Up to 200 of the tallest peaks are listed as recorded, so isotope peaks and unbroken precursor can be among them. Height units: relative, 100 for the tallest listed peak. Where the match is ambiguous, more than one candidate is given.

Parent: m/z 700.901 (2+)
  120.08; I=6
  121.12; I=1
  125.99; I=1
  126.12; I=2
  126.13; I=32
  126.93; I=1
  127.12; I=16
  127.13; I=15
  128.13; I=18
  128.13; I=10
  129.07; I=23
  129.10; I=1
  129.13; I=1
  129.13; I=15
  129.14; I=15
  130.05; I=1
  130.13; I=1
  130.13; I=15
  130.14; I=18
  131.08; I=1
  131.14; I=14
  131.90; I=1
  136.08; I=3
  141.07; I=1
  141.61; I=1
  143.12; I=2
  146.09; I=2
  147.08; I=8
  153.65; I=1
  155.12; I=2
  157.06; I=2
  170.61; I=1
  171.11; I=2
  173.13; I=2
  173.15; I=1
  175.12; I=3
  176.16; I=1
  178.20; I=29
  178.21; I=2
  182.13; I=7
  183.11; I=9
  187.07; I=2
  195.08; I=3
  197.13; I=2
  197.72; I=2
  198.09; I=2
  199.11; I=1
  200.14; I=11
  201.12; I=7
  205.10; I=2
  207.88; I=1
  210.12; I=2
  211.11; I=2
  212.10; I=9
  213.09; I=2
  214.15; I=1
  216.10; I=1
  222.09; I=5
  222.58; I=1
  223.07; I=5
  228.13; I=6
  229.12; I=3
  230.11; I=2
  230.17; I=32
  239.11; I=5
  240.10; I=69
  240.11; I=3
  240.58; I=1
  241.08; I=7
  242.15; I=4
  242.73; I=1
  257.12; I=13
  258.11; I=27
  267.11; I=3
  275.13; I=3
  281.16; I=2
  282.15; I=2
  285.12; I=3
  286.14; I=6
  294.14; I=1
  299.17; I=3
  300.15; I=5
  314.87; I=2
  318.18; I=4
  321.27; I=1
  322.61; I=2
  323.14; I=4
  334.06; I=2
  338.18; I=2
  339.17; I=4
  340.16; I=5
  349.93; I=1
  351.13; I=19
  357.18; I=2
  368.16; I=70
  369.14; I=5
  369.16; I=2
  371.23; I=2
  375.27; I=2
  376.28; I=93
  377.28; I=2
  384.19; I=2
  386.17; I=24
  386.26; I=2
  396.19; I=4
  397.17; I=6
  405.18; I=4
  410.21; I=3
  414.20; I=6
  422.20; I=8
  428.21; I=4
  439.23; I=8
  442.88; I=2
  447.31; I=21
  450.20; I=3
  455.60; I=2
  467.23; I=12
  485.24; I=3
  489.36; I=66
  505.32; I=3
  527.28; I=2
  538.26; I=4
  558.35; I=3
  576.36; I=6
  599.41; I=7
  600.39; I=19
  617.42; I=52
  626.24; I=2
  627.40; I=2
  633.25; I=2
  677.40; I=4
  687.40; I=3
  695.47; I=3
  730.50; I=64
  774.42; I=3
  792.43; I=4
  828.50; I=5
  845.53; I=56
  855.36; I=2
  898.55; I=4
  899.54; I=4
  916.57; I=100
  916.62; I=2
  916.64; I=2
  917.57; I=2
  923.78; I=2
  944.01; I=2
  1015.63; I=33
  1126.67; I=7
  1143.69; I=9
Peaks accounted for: 916.57: y6, 376.28: y1, 368.16: b3-H2O, 240.10: b2-H2O, 489.36: y2, 730.50: y4, 845.53: y5, 617.42: y3, 1015.63: y7, 230.17: whole tag, 126.13: reporter, 258.11: b2, 386.17: b3, 600.39: y3-NH3, 128.13: reporter, 130.14: reporter, 127.12: reporter, 129.13: reporter, 130.13: reporter, 129.14: reporter, 127.13: reporter, 131.14: reporter, 257.12: QQ internal, 467.23: b4-H2O, 200.14: QV-CO internal, 128.13: reporter, 1143.69: y8, 241.08: b2-NH3, 201.12: DL-CO internal, 1126.67: y8-NH3, 599.41: y3-H2O, 286.14: VAD internal, 228.13: QV internal, 414.20: QVAD internal, 828.50: y5-NH3, 369.14: b3-NH3, 300.15: ADL internal, 538.26: b5-H2O, 899.54: y6-NH3, 898.55: y6-H2O, 242.15: LQ internal, 428.21: ADLQ internal, 485.24: b4, 229.12: DL internal, 299.17: QVA internal, 357.18: DLQ internal, 187.07: AD internal, 369.16: b3-H2O 13C, 126.12: reporter, 230.11: a2, 917.57: y6 13C, 171.11: VA internal, 377.28: y1 13C, 143.12: VA-CO internal, 214.15: LQ-CO internal, 129.13: reporter, 130.13: reporter
Match: EQQVADLQLK(+229.16)
P(correct): 0.99
Competing matches: none in contention
PTMs: a TMT 6/10/11-plex tag on K10
Formula: C58[13C]4H106N15[15N]O20
Matched intensity: 75%
Bonds covered: 8 of 9
From protein: Early endosome antigen 1 (Eea1, Q8BL66)
Position in protein: 452-461
Protein's organism: Mus musculus
Measured neutral mass: 1399.787 Da
Order taken from the database: E1-Q2

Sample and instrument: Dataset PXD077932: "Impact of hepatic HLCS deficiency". Sample origin: Mus musculus. Protein cleavage by trypsin. MS/MS on Orbitrap Fusion Lumos, fragmentation by HCD.